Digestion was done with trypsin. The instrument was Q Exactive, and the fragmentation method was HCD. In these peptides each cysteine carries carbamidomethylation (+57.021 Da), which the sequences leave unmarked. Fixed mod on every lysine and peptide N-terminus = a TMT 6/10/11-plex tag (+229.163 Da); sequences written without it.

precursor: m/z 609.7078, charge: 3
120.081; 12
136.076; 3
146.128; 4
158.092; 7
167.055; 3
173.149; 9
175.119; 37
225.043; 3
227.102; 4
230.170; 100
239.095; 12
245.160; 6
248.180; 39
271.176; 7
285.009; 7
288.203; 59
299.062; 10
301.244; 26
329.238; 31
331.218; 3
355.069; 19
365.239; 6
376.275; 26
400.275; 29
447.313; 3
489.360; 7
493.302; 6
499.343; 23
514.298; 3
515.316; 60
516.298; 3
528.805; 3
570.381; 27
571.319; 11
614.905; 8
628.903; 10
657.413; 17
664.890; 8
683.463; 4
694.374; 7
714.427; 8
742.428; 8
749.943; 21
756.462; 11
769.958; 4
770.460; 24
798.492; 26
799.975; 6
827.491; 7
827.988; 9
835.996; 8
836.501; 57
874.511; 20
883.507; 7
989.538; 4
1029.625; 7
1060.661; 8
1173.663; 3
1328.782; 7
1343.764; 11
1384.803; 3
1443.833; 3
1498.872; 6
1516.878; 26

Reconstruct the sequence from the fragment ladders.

Precursor m/z 609.7078 at 3+ works out to 1826.102 Da neutral mass.

In the y series, reading runs from the C-terminus and begins at water plus a proton (19.018):
y1 175.119: +156.101 = R
y2 288.203: +113.084 = L/I
y4 514.298: +226.095 = a gap that may be E + P (this step gives no order)
y5 571.319: +57.021 = G
y7 1029.625: +458.306 = a gap that may be K(+229.16) + T (this step gives no order)
y? 1328.782: +299.157 = a gap that may be L/I + W (this step gives no order)
y? 1498.872: +170.090 = a gap that may be A + V, or G + L/I (this step gives no order)
Interval from the last y ion to the full peptide (MH+): 328.24 = V with the terminal +229.16

b fragments, read from the N-terminus, starting with one proton (1.007):
b1 329.238: +328.231 = V with the terminal +229.16
b2 400.275: +71.037 = A
b3 499.343: +99.068 = V
b4 570.381: +71.038 = A
b5 683.463: +113.082 = L/I
b6 798.492: +115.029 = D

From these steps alone: VAVALD[gap 458.306]G[gap 226.095]LR. L = Leu or Ile.

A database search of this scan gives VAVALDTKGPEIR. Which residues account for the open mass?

458.306 Da is TK(+229.16), whose residues add up to 458.306.
226.095 Da is PE, whose residues add up to 226.095.
Whole peptide: calculated 1826.103 Da, measured 1826.102.

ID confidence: very high, 99%
Peak identities:
  175.119 y1
  288.203 y2
  514.298 y4
  571.319 y5
  1029.625 y7
  515.316 y7++
  1328.782 y10
  664.890 y10++
  714.427 y11++
  1498.872 y12
  749.943 y12++
  329.238 b1
  400.275 b2
  499.343 b3
  570.381 b4
  683.463 b5
  798.492 b6
  628.903 b8++
  657.413 b9++
  770.460 b11++
  158.092 y1-NH3
  271.176 y2-NH3
  301.244 a1
  227.102 internal PE
  230.170 intact tag